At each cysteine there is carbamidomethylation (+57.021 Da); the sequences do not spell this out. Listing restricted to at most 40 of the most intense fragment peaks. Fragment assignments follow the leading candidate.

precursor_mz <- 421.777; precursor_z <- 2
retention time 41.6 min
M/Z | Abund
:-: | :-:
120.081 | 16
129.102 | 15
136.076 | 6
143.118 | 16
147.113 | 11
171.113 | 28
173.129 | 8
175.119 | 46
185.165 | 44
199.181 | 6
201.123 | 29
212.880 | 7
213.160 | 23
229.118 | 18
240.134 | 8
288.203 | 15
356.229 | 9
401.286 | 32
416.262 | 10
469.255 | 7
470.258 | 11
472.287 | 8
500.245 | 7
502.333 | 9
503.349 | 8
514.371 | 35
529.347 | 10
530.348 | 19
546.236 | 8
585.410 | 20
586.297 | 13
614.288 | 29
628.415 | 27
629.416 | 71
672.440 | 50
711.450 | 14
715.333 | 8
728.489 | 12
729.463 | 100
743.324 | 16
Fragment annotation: 729.463: y_7, 672.440: y_6, 175.119: y_1, 514.371: y_4, 401.286: y_3, 171.113: b_2, 585.410: y_5, 143.118: a_2, 288.203: y_2, 711.450: y_7-18, 356.229: y_7-18^2, 240.134: b_3-18
Possible identities:
1) LGSALLIR (confidence 99%)
Modified residues: none; Chemical formula: C38H71N11O10; Calculated mass: 841.5385 Da; Matched intensity: 45%; Bonds covered: 7 of 7; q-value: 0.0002; Protein: Collagen alpha-1(XIX) chain (COL19A1, Q14993); Location: 79-86; Species: Homo sapiens; Order taken from the database: none

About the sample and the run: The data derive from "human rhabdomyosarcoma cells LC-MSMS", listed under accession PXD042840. The sample comes from Homo sapiens. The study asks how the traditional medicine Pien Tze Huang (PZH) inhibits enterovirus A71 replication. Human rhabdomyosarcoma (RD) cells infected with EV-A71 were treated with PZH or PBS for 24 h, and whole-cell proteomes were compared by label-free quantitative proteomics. Sample conditions: strain: RD cell line; EV-A71 strain H; material: cells; medium: DMEM with 2% FBS; treatment: EV-A71 infection + vehicle (PBS); dose: MOI 0.01; time: 24 h. Proteolysis: trypsin. The fragmentation method was HCD, and the measurements were made on Q Exactive HF.